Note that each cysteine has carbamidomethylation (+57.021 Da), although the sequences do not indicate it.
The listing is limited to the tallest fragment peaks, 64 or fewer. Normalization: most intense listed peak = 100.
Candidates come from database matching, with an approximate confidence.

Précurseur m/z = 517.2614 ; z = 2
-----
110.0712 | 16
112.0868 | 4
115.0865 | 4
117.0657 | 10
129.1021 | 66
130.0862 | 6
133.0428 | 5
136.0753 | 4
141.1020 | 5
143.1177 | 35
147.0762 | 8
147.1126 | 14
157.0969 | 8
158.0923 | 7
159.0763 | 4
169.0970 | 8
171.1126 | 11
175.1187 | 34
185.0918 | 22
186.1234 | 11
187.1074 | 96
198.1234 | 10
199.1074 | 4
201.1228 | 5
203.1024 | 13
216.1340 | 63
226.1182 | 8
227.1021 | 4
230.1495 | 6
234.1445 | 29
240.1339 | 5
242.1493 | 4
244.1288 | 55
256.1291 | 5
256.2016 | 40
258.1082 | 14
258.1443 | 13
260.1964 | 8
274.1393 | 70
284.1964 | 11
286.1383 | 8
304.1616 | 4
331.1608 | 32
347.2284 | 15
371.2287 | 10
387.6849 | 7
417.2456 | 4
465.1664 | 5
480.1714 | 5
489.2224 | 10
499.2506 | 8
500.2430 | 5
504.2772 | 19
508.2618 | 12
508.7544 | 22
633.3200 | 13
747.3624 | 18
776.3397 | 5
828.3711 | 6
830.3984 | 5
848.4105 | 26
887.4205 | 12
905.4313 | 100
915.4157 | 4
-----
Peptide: KGTNESLER [90%]
Elemental formula: C41H72N14O17
Theoretical neutral mass: 1032.5200 Da
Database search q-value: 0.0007
From protein: Vimentin (VIM, P48616)
Cleavage: one end was not made by the enzyme
Order taken from the database: none
Annotation:
ion	m/z
immonium R-NH3	112.0868
y1-NH3	158.0923
b2-NH3	169.0970
y1	175.1187
b2	186.1234
y4-NH3^2	244.1288
y2	304.1616
y3	417.2456
y4	504.2772
prec-H2O^2	508.2618
prec-NH3^2	508.7544
y5	633.3200
y6	747.3624
y7-H2O	830.3984
y7	848.4105
y8-H2O	887.4205
y8	905.4313

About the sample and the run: The sample was taken from Bos taurus. Limited proteolysis coupled to mass spectrometry (LiP-MS) was used to map structural changes in the rod cyclic nucleotide-gated channel when it binds calmodulin, directly in native bovine rod outer segment membranes. Membrane suspensions were incubated with increasing amounts of calmodulin (0-3 ug) and briefly digested with proteinase K (LiP), or mock-treated with water as trypsin-only controls, in quadruplicates. Recorded for this sample: material: rod outer segment membranes. For digestion, trypsin was used. Spectra were acquired by HCD fragmentation; the instrument was Orbitrap Exploris 480.